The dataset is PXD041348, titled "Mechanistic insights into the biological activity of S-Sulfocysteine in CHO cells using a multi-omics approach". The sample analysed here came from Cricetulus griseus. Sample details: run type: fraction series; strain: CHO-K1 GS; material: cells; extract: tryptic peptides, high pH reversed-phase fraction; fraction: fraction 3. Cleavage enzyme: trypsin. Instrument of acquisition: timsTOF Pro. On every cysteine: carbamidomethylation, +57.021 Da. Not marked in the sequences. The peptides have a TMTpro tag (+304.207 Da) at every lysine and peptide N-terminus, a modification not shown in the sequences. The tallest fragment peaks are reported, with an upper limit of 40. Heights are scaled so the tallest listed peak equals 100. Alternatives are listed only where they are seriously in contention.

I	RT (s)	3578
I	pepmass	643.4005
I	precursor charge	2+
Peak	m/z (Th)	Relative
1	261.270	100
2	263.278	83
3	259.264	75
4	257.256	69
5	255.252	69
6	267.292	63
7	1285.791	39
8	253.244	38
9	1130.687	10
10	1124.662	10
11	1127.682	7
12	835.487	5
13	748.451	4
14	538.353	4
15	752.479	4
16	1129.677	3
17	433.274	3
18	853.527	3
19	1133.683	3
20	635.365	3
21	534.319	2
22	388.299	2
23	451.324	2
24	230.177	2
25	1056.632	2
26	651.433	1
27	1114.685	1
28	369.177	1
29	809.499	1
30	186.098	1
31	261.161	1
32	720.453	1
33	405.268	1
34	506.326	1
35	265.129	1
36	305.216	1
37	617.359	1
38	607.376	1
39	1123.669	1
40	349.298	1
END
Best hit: AGTTLSK (0.70); or something else (0.30)
Precursor neutral mass: 1284.786 Da
Peaks accounted for: p at 1285.791 | b6 at 835.487 | b5 at 748.451 | y2 at 538.353 | y4 at 752.479 | b2 at 433.274 | y5 at 853.527 | b4 at 635.365 | b3 at 534.319 | y1 at 451.324 | y3 at 651.433 | a5 at 720.453 | a3 at 506.326 | intact tag at 305.216 | b4-H2O at 617.359 | a4 at 607.376